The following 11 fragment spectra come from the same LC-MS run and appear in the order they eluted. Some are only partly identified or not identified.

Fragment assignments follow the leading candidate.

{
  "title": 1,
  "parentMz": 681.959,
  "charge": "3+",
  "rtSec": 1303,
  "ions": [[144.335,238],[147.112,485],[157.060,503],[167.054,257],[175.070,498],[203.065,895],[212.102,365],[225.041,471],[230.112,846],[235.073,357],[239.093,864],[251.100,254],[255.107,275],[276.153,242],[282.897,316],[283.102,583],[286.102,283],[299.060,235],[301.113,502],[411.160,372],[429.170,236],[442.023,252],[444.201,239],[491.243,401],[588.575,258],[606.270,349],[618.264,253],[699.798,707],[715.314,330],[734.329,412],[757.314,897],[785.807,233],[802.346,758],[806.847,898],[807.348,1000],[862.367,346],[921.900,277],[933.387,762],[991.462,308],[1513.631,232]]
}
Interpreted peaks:
* 147.112 = y1
* 175.070 = a2
* 203.065 = b2
* 212.102 = internal TQ-H2O
* 230.112 = internal TQ
* 276.153 = y2
* 286.102 = b3-H2O
* 491.243 = y4
* 606.270 = y5
* 618.264 = y10^2
* 699.798 = y11^2
* 734.329 = y6
* 757.314 = y12^2
* 806.847 = y13^2
* 807.348 = y13^2 isotope
* 862.367 = y14-NH3^2
* 991.462 = y8
* 1513.631 = y12
Sequence: SDTQVDYEDEKQDSQEK (prob. 99%)
Modified residues: none; Calculated monoisotopic mass: 2042.8553 Da; Intensity explained: 52%; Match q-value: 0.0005; Termini: one end was not made by the enzyme; Residues whose order the peaks leave open: S1-D2, T3-Q4, E8-D9, E10-K11, S14-Q15

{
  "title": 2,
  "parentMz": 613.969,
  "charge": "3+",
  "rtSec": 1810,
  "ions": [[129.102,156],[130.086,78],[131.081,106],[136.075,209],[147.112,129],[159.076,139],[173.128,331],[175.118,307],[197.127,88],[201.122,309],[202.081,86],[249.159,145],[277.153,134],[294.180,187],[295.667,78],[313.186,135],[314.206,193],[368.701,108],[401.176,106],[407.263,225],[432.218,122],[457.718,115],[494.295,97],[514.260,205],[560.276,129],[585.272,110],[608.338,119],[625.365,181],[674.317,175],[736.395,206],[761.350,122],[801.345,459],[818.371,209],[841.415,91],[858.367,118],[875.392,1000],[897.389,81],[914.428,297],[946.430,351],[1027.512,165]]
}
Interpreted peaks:
* 129.102 = y1-H2O
* 130.086 = y1-NH3
* 136.075 = Imm-Y
* 147.112 = y1
* 401.176 = b7^2
* 457.718 = b8^2
* 585.272 = b11-H2O^2
* 801.345 = b7
* 914.428 = b8
Sequence: QEGKDDQLMAAQTYLK picked at isotope +1 (prob. 50%)

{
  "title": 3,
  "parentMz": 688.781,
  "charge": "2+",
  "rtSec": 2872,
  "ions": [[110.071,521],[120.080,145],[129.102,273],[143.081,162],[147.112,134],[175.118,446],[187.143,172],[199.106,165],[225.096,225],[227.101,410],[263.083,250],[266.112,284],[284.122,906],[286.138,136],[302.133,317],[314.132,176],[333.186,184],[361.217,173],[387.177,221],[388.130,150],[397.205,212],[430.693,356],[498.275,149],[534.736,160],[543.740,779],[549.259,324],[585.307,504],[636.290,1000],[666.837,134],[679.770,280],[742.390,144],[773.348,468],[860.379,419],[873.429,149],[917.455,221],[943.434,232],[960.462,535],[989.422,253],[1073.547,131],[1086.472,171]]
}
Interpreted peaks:
* 110.071 = Imm-H
* 120.080 = Imm-F
* 175.118 = y1
* 199.106 = internal PE-CO
* 225.096 = internal SH
* 227.101 = internal PE
* 263.083 = a2
* 314.132 = internal PES
* 333.186 = y3
* 387.177 = y7^2
* 388.130 = b3
* 430.693 = y8^2
* 534.736 = y10-H2O^2
* 543.740 = y10^2
* 549.259 = y5
* 636.290 = y6
* 679.770 = p-H2O^2
* 773.348 = y7
* 860.379 = y8
* 989.422 = y9
* 1086.472 = y10
Sequence: C(pyrocam)FPESHSSEASR (prob. 75%)

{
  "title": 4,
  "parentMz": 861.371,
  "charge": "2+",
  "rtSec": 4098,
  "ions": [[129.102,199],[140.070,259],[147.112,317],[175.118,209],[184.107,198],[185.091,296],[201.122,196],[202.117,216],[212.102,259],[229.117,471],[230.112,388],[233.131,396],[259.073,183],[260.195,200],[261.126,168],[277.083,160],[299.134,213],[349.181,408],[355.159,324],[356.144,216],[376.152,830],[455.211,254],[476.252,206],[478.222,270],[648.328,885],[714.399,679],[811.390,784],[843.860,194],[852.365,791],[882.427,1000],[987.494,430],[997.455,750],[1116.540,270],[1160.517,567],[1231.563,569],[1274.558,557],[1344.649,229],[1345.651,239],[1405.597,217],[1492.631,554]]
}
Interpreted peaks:
* 175.118 = y1
* 202.117 = a2
* 212.102 = b2-H2O
* 230.112 = b2
* 299.134 = b3-H2O
* 349.181 = y3
* 478.222 = y4
* 648.328 = y6
* 811.390 = y7
* 852.365 = p-H2O^2
* 882.427 = y8
* 997.455 = y9
* 1160.517 = y10
* 1274.558 = y11
* 1405.597 = y12
* 1492.631 = y13
Sequence: QTSMNYN(deam)AYGLESSR (prob. 99%)
Modified residues: deamidation on N7; Calculated monoisotopic mass: 1720.7363 Da; Intensity explained: 52%; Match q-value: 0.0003; Residues whose order the peaks leave open: Q1-T2, G10-L11

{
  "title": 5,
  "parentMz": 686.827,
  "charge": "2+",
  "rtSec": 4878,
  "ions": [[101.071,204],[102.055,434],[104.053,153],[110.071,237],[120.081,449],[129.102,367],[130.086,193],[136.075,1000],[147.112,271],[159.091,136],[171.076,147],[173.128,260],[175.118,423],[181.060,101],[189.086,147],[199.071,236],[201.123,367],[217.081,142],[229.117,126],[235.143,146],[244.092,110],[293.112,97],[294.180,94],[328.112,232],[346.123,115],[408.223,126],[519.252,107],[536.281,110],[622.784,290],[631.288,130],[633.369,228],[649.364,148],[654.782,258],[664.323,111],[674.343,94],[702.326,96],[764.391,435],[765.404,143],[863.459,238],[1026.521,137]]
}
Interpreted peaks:
* 101.071 = Imm-Q
* 102.055 = a1
* 120.081 = Imm-F
* 129.102 = y1-H2O
* 130.086 = y1-NH3
* 136.075 = Imm-Y
* 147.112 = y1
* 189.086 = a2
* 199.071 = b2-H2O
* 201.123 = internal DI-CO
* 217.081 = b2
* 229.117 = internal DI
* 293.112 = internal EY
* 294.180 = y2
* 328.112 = b3-H2O
* 346.123 = b3
* 408.223 = y3
* 519.252 = y4-NH3
* 536.281 = y4
* 649.364 = y5
* 764.391 = y6
* 863.459 = y7
* 1026.521 = y8
Sequence: ESEYVDIQNFK picked at isotope +1 (prob. 99%)
Modified residues: none; Calculated monoisotopic mass: 1370.6354 Da; Intensity explained: 65%; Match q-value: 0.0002; Residues whose order the peaks leave open: E1-S2

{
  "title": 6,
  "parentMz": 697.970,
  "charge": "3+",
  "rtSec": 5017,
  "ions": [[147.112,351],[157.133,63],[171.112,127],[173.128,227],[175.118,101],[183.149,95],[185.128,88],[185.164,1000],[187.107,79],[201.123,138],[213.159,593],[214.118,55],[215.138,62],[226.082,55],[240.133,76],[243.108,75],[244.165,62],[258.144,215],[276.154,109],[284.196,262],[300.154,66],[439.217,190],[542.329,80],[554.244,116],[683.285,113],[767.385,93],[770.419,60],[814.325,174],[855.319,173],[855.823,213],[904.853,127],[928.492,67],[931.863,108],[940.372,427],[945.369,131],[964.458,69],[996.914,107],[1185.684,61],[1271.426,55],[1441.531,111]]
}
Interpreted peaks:
* 147.112 = y1
* 157.133 = internal LA-CO
* 171.112 = internal AV
* 185.128 = internal LA
* 185.164 = a2
* 213.159 = b2
* 214.118 = internal VN
* 243.108 = internal NQ
* 258.144 = y2-H2O
* 276.154 = y2
* 284.196 = b3
* 439.217 = y3
* 554.244 = y4
* 683.285 = y5
* 814.325 = y6
* 855.319 = y13^2
* 855.823 = y13^2 isotope
* 904.853 = y14^2
* 931.863 = y15-NH3^2
* 940.372 = y15^2
* 945.369 = y7
* 996.914 = y16^2
Sequence: VLAVNQENEQMMEDYEK, carrying a sodium ion in place of a proton (+21.982 Da) at an undetermined site (prob. 90%)

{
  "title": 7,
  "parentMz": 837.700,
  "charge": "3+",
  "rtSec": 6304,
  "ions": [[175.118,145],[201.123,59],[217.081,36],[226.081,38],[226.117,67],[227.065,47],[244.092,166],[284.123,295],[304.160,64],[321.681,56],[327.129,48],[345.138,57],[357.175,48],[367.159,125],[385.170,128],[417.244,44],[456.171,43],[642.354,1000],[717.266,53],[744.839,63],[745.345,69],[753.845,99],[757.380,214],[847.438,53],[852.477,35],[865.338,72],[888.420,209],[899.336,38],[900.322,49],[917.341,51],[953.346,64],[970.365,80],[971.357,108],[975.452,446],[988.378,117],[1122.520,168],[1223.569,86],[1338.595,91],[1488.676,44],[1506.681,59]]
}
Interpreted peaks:
* 175.118 = y1
* 217.081 = internal DT
* 226.081 = b2-H2O
* 226.117 = internal PQ
* 227.065 = b2-NH3
* 244.092 = b2
* 304.160 = y2
* 321.681 = y5^2
* 327.129 = b3-H2O
* 345.138 = b3
* 385.170 = internal EAAP(ox)
* 417.244 = y3
* 456.171 = b4-H2O
* 642.354 = y5
* 717.266 = b6
* 757.380 = y6
* 888.420 = y7
* 899.336 = b8-H2O
* 900.322 = b8-NH3
* 917.341 = b8
* 970.365 = b9-H2O
* 971.357 = b9-NH3
* 975.452 = y8
* 988.378 = b9
* 1122.520 = y9
* 1223.569 = y10
* 1338.595 = y11
Sequence: DQTENEEAAP(ox)ADTFSMDPQLER picked at isotope +1 (prob. 90%)
Modified residues: oxidation on P10; Calculated monoisotopic mass: 2509.0551 Da; Intensity explained: 77%; Residues whose order the peaks leave open: D1-Q2, E4-E6, E7-A8, P10-A11, P18-Q19

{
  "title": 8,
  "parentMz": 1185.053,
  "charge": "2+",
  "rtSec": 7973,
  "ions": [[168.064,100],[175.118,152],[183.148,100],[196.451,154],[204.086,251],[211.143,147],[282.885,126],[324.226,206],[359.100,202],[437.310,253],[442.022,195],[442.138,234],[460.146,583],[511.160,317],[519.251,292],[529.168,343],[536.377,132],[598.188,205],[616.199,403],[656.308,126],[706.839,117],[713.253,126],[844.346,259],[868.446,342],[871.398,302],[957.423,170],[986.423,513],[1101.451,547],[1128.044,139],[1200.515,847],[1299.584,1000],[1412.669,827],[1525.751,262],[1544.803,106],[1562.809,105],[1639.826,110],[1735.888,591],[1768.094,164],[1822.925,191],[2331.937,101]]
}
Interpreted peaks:
* 175.118 = y1
* 183.148 = internal PL-CO
* 211.143 = internal PL
* 324.226 = internal PLL
* 359.100 = b4
* 437.310 = internal PLLL
* 442.138 = b5-H2O
* 460.146 = b5
* 519.251 = y4
* 529.168 = b6-H2O
* 536.377 = internal PLLLV
* 616.199 = b7-H2O
* 656.308 = y5
* 706.839 = y12^2
* 713.253 = b8-H2O
* 844.346 = b9
* 868.446 = y15^2
* 871.398 = y7
* 957.423 = b10
* 986.423 = y8
* 1101.451 = y9
* 1200.515 = y10
* 1299.584 = y11
* 1412.669 = y12
* 1525.751 = y13
* 1735.888 = y15
* 1822.925 = y16
Sequence: C(pyrocam)SAGTSSPLLLVVDDTNHTQDR (prob. 70%)

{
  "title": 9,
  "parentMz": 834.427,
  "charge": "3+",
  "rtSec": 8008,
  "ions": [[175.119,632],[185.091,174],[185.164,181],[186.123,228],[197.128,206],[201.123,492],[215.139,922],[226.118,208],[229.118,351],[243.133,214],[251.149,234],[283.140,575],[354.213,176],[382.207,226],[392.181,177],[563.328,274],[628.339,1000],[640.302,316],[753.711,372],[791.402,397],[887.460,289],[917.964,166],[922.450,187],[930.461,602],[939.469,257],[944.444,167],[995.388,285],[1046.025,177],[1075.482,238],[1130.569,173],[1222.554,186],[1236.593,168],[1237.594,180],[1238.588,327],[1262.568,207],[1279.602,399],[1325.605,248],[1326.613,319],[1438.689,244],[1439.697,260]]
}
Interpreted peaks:
* 175.119 = y1
* 215.139 = a2
* 243.133 = b2
* 283.140 = internal PAN
* 382.207 = internal PANV
* 640.302 = y11^2
* 753.711 = y21^3
* 930.461 = y8
* 939.469 = y17^2
* 1046.025 = y19^2
* 1262.568 = y11-NH3
* 1279.602 = y11
Sequence: ELPANVEALLATPHDPLADR(cit)SDR (prob. 35%)

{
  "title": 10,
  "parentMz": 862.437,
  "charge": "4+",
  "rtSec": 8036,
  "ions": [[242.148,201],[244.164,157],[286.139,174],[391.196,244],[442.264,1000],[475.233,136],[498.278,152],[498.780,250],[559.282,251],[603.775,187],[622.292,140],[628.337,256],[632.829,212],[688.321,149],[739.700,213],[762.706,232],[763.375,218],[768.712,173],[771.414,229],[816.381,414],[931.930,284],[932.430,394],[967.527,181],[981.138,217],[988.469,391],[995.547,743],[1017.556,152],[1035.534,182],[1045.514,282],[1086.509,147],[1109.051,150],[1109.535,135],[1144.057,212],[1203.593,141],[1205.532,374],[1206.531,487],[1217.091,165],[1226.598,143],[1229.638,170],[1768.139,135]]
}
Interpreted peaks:
* 242.148 = internal QL
* 442.264 = y4
* 498.278 = y10^2
* 498.780 = y10^2 isotope
* 559.282 = b5
* 688.321 = b6
* 739.700 = b19^3
* 768.712 = b20^3
* 816.381 = b7
* 931.930 = b16^2
* 932.430 = b16^2 isotope
* 988.469 = b17^2
* 995.547 = y10
* 1109.051 = b19^2
* 1144.057 = b20-NH3^2
* 1217.091 = b21-H2O^2
* 1229.638 = y12
Sequence: RSSEVEQLSQSEDHLHLLQSFPSLNAAPPTK picked at isotope +1 (prob. 35%) or RSSEVEQLSQSEDHLHLLQ(deam)SFPSLNAAPPTK (prob. 35%) or RSSEVEQLSQ(deam)SEDHLHLLQSFPSLNAAPPTK (prob. 10%)

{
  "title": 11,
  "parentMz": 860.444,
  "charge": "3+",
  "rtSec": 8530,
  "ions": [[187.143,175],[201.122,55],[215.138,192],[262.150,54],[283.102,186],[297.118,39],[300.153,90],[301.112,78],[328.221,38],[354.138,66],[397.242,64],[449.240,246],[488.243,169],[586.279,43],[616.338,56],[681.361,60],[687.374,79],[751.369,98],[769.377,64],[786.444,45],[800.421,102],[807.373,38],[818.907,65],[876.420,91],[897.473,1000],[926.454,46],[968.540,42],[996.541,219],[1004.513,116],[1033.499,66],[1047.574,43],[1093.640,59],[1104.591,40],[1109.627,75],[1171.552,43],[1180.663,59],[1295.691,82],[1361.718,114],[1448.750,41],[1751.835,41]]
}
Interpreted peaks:
* 187.143 = a2
* 215.138 = b2
* 262.150 = y2
* 328.221 = b3
* 397.242 = b4-H2O
* 488.243 = y4
* 616.338 = y5
* 681.361 = y12^2
* 687.374 = y6
* 751.369 = y22^3
* 786.444 = y7
* 818.907 = y15^2
* 876.420 = y16^2
* 1004.513 = y9
* 1033.499 = y20^2
* 1361.718 = y12
* 1448.750 = y13
* 1751.835 = y16
Sequence: TLLSVGGTVN(deam)GMSPFISMVAKPESR (prob. 99%)
Modified residues: deamidation on N10; Calculated monoisotopic mass: 2578.3135 Da; Intensity explained: 37%; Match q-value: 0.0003; Residues whose order the peaks leave open: T1-L2, S4-V5, G6-V9, G11-M12, P14-I16, S17-M18, P22-E23, S24-R25
Likely interfering peptide: EGNANGTTLLEALDAIVPPSRPTDK (3+, m/z 860.45): b3 301.112, y7 800.421, y8 897.473, y9 996.541, y10 1109.627, b12 1171.552, y11 1180.663, y12 1295.691

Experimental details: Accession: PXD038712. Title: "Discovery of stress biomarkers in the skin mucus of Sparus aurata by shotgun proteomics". Organism of origin: Sparus aurata. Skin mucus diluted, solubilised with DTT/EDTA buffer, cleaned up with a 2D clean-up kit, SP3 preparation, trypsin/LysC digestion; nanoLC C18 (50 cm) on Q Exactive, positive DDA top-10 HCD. Sample details: material: skin mucus; treatment: hypoxia. Peptides were generated by digestion with trypsin. MS/MS acquired on Q Exactive.